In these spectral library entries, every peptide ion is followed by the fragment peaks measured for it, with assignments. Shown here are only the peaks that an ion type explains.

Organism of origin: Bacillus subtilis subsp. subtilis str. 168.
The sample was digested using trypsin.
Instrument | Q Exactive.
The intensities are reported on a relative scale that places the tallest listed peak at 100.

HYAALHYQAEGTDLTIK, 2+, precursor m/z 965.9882
110.072 94 [Imm-H]
129.103 39 [y1-H2O]
147.113 56 [y1]
260.198 40 [y2]
273.134 68 [a2]
301.129 100 [b2]
354.155 33 [b3-H2O]
361.246 18 [y3]
443.203 41 [b4]
474.330 44 [y4]
528.289 19 [a5]
556.284 43 [b5]
693.352 26 [b6]
1238.624 34 [y11]
1375.665 39 [y12]
Conf.: 99%